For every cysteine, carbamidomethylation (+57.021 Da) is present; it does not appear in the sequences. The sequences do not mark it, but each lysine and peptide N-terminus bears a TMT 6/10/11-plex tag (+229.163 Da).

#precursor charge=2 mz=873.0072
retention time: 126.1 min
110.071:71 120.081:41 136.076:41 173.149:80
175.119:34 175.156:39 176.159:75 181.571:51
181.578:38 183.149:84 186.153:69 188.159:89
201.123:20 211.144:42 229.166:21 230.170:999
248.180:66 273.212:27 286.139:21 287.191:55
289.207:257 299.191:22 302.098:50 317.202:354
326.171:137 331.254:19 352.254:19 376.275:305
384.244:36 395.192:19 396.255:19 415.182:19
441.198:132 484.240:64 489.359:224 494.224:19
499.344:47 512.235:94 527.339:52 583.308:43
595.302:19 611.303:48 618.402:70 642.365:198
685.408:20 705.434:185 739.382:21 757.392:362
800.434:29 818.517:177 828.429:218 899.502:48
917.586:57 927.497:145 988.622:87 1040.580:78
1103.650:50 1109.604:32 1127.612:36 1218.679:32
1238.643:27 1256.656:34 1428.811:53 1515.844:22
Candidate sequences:
- SPLDDAVLSELK [0.99]
Chemical formula: C72[13C]8H135N15[15N]2O25 | Intensity explained: 81% | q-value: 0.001
Peak assignments:
110.071:71 [?] 120.081:41 [?] 136.076:41 [?] 173.149:80 [?]
175.119:34 [?] 175.156:39 [?] 176.159:75 [?] 181.571:51 [?]
181.578:38 [?] 183.149:84 [PL-CO internal] 186.153:69 [?] 188.159:89 [?]
201.123:20 [LS internal] 211.144:42 [PL internal] 229.166:21 [?] 230.170:999 [intact tag]
248.180:66 [?] 273.212:27 [?] 286.139:21 [DAV internal] 287.191:55 [?]
289.207:257 [a1] 299.191:22 [?] 302.098:50 [DDA internal] 317.202:354 [b1]
326.171:137 [PLD internal] 331.254:19 [?] 352.254:19 [?] 376.275:305 [y1]
384.244:36 [?] 395.192:19 [?] 396.255:19 [?] 415.182:19 [LDDA internal]
441.198:132 [PLDD internal] 484.240:64 [?] 489.359:224 [y2] 494.224:19 [?]
499.344:47 [a3] 512.235:94 [PLDDA internal] 527.339:52 [b3] 583.308:43 [?]
595.302:19 [?] 611.303:48 [PLDDAV internal] 618.402:70 [y3] 642.365:198 [b4]
685.408:20 [?] 705.434:185 [y4] 739.382:21 [b5-H2O] 757.392:362 [b5]
800.434:29 [a6] 818.517:177 [y5] 828.429:218 [b6] 899.502:48 [a7]
917.586:57 [y6] 927.497:145 [b7] 988.622:87 [y7] 1040.580:78 [b8]
1103.650:50 [y8] 1109.604:32 [b9-H2O] 1127.612:36 [b9] 1218.679:32 [y9]
1238.643:27 [b10-H2O] 1256.656:34 [b10] 1428.811:53 [y11] 1515.844:22 [?]

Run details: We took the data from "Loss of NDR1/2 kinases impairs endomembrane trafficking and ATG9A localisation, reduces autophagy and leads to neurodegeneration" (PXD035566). Organism of origin: Mus musculus. Conditions of this sample: strain: C57BL/6J background; material: hippocampus; time: postnatal day 20; extract: total proteome (phospho-enrichment flow-through), high-pH reversed-phase fraction; tmt mix: 5 control and 5 Ndr1/2 double knockout hippocampi; fraction: high-pH fraction 4. The peptides come from proteins digested with trypsin. Run on Orbitrap Eclipse, fragmented with HCD.